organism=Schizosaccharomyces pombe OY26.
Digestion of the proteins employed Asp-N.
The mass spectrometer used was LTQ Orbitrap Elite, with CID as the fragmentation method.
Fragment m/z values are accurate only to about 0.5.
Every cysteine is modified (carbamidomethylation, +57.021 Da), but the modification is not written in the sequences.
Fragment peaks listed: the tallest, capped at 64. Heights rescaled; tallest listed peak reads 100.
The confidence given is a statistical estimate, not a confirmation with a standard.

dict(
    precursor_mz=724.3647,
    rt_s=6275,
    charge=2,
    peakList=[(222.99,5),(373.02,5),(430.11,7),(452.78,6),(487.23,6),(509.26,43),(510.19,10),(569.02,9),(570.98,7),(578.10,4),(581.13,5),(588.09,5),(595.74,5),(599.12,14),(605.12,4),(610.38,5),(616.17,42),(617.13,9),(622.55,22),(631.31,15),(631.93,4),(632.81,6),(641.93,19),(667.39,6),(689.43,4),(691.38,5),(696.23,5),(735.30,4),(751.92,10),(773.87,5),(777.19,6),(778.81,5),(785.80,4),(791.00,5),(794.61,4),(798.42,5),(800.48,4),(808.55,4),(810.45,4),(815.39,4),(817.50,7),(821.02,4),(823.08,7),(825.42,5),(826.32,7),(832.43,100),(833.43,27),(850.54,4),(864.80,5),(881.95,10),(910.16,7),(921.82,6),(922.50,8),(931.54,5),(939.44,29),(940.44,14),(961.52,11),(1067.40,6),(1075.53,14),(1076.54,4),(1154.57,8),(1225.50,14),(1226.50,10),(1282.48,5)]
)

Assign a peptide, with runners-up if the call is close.
DAWNEPLLKSAGF
Chance of being right: 99%

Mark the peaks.
y2 222.99, b3 373.02, b4 487.23, y5 509.26, y5 M+1 510.19, b5-17 599.12, b5 616.17, b5 M+1 617.13, y11^2+ 631.31, b12^2+ 641.93, b6-17 696.23, a7 798.42, y8-17 815.39, b7 826.32, y8 832.43, y8 M+1 833.43, b8-17 922.50, b8 939.44, b8 M+1 940.44, y9 961.52, b9 1067.40, y10 1075.53, y10 M+1 1076.54, b10 1154.57, b11 1225.50, b11 M+1 1226.50, b12 1282.48

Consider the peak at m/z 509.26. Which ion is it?
m/z 509.26 is identified as y5, representing the last 5 residues (KSAGF), charge 1+.